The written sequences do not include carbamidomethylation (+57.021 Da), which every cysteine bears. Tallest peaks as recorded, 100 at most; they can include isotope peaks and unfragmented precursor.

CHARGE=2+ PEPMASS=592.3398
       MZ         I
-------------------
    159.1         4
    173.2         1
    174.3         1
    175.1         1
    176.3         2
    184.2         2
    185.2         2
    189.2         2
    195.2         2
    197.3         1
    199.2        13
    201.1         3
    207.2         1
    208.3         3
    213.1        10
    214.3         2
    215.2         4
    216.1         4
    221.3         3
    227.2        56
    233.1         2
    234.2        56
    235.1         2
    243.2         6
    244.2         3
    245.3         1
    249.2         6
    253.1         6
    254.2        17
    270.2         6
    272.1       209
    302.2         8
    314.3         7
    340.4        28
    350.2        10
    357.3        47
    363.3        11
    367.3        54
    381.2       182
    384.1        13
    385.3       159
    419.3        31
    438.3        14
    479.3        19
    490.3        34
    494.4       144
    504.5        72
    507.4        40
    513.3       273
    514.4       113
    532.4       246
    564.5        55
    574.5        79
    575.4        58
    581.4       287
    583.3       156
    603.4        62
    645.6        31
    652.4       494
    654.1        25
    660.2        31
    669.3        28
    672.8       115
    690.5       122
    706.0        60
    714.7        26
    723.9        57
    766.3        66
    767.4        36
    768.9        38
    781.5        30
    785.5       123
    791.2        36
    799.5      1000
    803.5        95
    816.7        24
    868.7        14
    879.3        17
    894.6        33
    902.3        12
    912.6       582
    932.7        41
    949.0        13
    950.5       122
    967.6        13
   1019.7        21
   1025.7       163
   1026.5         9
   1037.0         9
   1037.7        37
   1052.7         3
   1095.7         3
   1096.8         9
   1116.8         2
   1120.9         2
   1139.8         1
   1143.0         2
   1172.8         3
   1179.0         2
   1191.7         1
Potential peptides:
- SAILFASLFSK 99%
Modified residues: none | Elemental formula: C57H90N12O15 | Monoisotopic mass: 1182.6649 Da | Precursor mass error: +0.2 ppm | Bond coverage: 9 of 10 | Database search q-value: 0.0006 | Neutral mass: 1182.665 Da
Identified fragments: 799.5 = y7 | 912.6 = y8 | 652.4 = y6 | 581.4 = y5 | 513.3 = y9²⁺ | 532.4 = b5 | 272.1 = b3 | 381.2 = y3 | 1025.7 = y9 | 385.3 = b4 | 583.3 = prec-H2O²⁺ | 494.4 = y4 | 785.5 = b8-H2O | 950.5 = b9 | 690.5 = b7 | 803.5 = b8 | 603.4 = b6 | 234.2 = y2 | 367.3 = b4-H2O | 357.3 = a4 | 932.7 = b9-H2O | 1037.7 = b10 | 894.6 = y8-H2O | 781.5 = y7-H2O | 1019.7 = b10-H2O | 1026.5 = y9 isotope

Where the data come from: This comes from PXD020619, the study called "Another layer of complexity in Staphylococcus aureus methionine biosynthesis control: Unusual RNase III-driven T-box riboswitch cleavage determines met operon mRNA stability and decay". The sample comes from Staphylococcus aureus subsp. aureus str. Newman. Conditions of this sample: strain: Newman; material: cells; medium: chemically defined medium without methionine; treatment: methionine addition after methionine deprivation; dose: 10 mM methionine. The protein sample was treated with trypsin for digestion. Fragment masses are of low resolution, good to about 0.5 m/z.